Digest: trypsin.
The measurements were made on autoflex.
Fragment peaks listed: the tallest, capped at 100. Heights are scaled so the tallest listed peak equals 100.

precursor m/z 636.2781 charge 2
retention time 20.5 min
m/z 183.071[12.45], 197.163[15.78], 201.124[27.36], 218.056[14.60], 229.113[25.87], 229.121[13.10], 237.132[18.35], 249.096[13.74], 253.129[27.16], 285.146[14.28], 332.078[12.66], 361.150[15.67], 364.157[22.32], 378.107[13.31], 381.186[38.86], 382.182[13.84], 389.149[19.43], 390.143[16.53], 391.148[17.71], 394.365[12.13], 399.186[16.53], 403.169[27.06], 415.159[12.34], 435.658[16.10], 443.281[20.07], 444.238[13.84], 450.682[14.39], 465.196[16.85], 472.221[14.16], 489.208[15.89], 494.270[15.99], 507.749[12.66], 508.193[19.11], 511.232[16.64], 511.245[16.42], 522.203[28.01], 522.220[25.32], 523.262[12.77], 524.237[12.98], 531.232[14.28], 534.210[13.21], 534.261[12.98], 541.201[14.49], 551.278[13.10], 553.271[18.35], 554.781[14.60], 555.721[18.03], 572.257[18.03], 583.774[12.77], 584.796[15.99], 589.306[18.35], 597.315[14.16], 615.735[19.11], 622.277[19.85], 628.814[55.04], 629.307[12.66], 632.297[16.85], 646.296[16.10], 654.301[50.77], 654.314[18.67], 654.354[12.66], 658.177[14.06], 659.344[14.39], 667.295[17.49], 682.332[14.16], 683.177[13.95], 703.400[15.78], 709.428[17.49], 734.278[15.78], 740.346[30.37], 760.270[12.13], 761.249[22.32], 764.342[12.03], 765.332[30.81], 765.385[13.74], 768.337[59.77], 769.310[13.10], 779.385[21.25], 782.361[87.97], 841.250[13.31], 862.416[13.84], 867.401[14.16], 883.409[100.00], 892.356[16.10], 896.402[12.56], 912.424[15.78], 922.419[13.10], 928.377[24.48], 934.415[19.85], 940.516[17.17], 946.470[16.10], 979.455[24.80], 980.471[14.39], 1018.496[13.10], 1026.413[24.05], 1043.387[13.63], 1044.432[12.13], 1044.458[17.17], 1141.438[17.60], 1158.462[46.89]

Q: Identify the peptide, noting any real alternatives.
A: LDC[Carbamidomethyl]TQC[Carbamidomethyl]LQHP [high, 99%]

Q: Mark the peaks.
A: y7 = 883.409, y6 = 782.361, y5 = 654.301, y9 = 1158.462, y3 = 381.186, y6-NH3 = 765.332, a2 = 201.124, y2 = 253.129, y8 2+ = 522.220, y8-NH3 = 1026.413, y3-NH3 = 364.157, b6-NH3 = 761.249, b3 = 389.149, y9-NH3 = 1141.438, int(C[Carbamidomethyl]TQ) = 390.143, y4 = 494.270, a3 = 361.150, b2 = 229.121, b6-H2O = 760.270

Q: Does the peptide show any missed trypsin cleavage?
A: No site was missed.

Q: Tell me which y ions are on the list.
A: y2, y3, y4, y5, y6, y7, y8 and y9.

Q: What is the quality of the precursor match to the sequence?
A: Against the calculated m/z of 636.2790, the error is -1.4 ppm.